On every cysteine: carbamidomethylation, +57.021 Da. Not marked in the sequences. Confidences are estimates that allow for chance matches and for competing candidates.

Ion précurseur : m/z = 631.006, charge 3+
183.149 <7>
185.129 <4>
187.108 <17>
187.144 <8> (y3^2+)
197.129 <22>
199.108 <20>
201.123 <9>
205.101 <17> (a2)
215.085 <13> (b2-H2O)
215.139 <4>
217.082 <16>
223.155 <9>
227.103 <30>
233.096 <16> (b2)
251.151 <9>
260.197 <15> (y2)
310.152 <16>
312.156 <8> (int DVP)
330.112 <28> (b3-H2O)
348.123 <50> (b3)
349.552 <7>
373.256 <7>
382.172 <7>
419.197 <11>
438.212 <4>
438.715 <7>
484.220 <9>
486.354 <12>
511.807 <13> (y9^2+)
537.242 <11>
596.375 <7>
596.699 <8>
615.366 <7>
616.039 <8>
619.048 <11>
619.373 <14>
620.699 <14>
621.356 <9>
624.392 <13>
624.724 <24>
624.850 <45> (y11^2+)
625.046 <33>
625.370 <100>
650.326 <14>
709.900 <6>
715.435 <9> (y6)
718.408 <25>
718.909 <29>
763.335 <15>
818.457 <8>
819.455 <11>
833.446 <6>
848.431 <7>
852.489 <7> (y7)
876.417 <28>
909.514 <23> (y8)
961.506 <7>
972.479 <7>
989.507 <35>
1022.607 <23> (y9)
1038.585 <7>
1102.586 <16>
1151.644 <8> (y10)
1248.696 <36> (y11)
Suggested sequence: MTDVPVPELGHNDLLIK
Conf.: 0.99
Calculated monoisotopic mass: 1889.9921 Da
Bond coverage: 10 of 16
Cleavage: one end was not made by the enzyme
Order not fixed by the main ion series: M1-T2, V4-V6, N12-L14, I16-K17

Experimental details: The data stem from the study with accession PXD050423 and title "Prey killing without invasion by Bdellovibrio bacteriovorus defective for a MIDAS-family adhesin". Conditions of this sample: organism: Escherichia coli prey with Bdellovibrio bacteriovorus predator; strain: B. bacteriovorus HD100 Δbd0875 on E. coli S17-1; material: empty bdelloplasts enriched by Percoll gradient; genotype: predator deletion of bd0875 (MIDAS adhesin). The protease here was trypsin. Setup: Q Exactive, HCD.